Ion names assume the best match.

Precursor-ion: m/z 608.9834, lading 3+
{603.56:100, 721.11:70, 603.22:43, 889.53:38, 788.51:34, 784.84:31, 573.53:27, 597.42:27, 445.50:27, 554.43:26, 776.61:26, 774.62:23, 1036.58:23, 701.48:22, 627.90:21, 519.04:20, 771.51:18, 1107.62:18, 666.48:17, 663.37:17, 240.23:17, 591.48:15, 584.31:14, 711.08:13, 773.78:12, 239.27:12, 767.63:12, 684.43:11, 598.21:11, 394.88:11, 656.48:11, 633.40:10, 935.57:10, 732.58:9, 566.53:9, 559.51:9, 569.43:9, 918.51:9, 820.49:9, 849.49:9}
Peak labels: {"573.53": "y5", "701.48": "y6", "788.51": "y7", "394.88": "y7(2+)", "889.53": "y8", "1036.58": "y9", "519.04": "y9(2+)", "1107.62": "y10", "627.90": "y11(2+)", "663.37": "y12(2+)", "721.11": "y13(2+)", "784.84": "y14(2+)", "566.53": "y15(3+)", "684.43": "y6-NH3", "239.27": "b2-H2O", "240.23": "b2-NH3", "918.51": "b8-H2O", "445.50": "y8(2+) or y4", "771.51": "y7-NH3 or b7-H2O", "603.22": "prec-H2O(3+)"}
First choice: QKQDAFAFTSQQKAAR 99%
Precursor mass error: +0.3 ppm
Bond coverage: 11 of 15
From protein: 3-ketoacyl-CoA thiolase, peroxisomal (ACAA1, A0A6J0UUU5)
Protein positions: 200-215

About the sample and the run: This one is from Pogona vitticeps. The protein sample was treated with trypsin for digestion. Analysis was carried out on Orbitrap Fusion Lumos. MS2 resolution: low (0.5 m/z tolerance).